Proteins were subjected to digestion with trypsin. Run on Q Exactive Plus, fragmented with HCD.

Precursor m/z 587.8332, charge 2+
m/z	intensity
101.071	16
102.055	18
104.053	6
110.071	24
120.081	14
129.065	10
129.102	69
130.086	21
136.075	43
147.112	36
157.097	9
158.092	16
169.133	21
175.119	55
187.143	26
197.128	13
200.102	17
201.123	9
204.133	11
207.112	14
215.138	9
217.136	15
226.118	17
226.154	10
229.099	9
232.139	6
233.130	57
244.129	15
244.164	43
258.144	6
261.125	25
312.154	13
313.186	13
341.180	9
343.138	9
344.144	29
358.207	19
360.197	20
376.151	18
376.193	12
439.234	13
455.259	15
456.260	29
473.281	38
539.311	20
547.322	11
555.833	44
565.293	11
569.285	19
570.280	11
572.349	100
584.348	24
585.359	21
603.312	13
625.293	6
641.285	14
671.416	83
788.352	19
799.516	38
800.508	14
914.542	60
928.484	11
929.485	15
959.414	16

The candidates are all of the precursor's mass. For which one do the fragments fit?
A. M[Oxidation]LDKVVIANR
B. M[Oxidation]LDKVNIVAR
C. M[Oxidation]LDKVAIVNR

Candidate A. Matched fragment ions of the b and y series: 10 for A, 8 for B and 8 for C.

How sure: 0.99
Matched peaks:
y5	572.349
y6	671.416
y8	914.542
a2	233.130
y1	175.119
precursor-64^2	555.833
y4	473.281
y7	799.516
y4-17	456.260
b2	261.125
y3	360.197
b3	376.151
y1-17	158.092
b2-64	197.128
b5	603.312
b3-64	312.154
imm. M	104.053